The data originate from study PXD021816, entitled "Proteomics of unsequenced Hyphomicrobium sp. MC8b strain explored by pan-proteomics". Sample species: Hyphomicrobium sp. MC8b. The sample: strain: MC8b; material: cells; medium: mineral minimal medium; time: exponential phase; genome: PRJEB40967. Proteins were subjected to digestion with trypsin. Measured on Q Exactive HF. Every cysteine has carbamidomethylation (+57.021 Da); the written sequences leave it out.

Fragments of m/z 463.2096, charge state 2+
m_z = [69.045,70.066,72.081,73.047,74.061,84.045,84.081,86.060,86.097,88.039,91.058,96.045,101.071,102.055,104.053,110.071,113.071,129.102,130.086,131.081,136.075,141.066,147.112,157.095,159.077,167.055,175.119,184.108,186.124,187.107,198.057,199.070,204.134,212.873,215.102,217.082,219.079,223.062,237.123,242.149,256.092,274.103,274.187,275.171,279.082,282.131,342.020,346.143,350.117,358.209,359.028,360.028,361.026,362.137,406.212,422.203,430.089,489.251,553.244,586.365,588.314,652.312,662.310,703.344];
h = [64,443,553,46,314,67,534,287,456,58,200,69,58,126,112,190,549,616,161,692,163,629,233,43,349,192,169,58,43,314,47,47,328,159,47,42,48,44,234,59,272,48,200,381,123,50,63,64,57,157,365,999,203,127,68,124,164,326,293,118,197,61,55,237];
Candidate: GTDVM[Oxidation]MAGK
Match confidence: weak
Could also be: GTDVMM[Oxidation]AGK [very weak]
The fragments leave the site open.
Peak assignments for the first candidate: y1 at 147.112 | y2 at 204.134 | y3 at 275.171 | y4 at 406.212 | y5 at 553.244 | y6 at 652.312 | b2 at 159.077 | b3 at 274.103 | y1-H2O at 129.102 | y1-NH3 at 130.086 | y2-H2O at 186.124 | y2-NH3 at 187.107 | y5-CH4SO at 489.251 | y6-CH4SO at 588.314 | y7-CH4SO at 703.344 | b2-H2O at 141.066 | b3-H2O at 256.092 | a2 at 131.081 | internal-M[Oxidation]MA at 350.117 | internal-DVM[Oxidation] at 362.137 | Imm-V at 72.081 | Imm-T at 74.061 | Imm-K-NH3 at 84.081 | Imm-D at 88.039 | Imm-M at 104.053